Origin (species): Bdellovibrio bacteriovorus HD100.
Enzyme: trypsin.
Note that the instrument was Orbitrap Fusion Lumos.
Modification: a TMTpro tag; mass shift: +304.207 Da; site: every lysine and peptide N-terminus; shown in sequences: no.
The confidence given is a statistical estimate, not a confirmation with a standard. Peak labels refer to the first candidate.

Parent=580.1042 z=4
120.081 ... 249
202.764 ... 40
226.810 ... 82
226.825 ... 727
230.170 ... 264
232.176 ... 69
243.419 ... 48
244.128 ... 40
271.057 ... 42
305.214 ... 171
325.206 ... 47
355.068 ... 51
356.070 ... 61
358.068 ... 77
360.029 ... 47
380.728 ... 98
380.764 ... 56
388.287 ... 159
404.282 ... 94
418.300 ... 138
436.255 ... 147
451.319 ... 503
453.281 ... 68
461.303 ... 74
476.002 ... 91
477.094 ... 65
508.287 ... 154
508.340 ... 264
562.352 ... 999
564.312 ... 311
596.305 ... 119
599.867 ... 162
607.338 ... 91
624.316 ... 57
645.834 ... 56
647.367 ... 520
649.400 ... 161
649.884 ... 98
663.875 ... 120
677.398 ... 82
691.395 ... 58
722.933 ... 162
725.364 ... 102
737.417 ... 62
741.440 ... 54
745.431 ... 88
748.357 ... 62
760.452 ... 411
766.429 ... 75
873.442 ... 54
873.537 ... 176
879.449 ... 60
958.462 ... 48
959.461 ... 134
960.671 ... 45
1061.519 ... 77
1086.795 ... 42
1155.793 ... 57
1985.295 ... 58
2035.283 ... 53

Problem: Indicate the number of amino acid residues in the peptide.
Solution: 12 residues in total.

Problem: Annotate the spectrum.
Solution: 647.367 b3, 451.319 y1, 760.452 b4, 508.340 y2, 120.081 imm(F), 873.537 b5, 305.214 intact tag, 599.867 y5++, 722.933 y7++, 649.400 y6++, 404.282 b1, 766.429 y4, 691.395 int(KEE)

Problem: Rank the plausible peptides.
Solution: VENLLFVKEEGK (prob. 99%)